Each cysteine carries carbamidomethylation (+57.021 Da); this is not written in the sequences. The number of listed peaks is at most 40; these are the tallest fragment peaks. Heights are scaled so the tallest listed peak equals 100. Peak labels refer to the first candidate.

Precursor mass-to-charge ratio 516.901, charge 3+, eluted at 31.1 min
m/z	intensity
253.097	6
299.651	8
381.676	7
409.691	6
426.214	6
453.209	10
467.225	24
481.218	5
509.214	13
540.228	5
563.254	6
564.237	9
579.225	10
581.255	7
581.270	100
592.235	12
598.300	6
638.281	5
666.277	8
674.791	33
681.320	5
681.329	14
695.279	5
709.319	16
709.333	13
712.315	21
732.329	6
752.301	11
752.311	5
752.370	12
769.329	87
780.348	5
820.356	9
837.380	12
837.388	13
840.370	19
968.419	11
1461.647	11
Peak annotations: 581.270 [b5] | 769.329 [y6] | 674.791 [y11²⁺] | 467.225 [y3] | 712.315 [y5] | 840.370 [y7] | 681.329 [a6] | 709.333 [b6] | 837.388 [b8] | 509.214 [int(DHQQ)] | 752.301 [y6-NH3] | 968.419 [b9] | 1461.647 [y12] | 453.209 [b4] | 820.356 [b8-NH3] | 564.237 [b5-NH3] | 666.277 [y11-NH3²⁺] | 381.676 [b7-H2O²⁺] | 563.254 [b5-H2O] | 695.279 [y5-NH3] | 540.228 [y9-NH3²⁺]
First choice: SIDHQQAGMNYER
ID confidence: 99%
Chemical formula: C63H97N21O23S
Calculated mass: 1547.6787 Da
Bond coverage: 9 of 12
Neutral mass: 1547.681 Da

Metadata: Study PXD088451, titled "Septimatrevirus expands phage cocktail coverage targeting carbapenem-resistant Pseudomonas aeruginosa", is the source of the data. Digestion protease: trypsin. The instrument was timsTOF HT.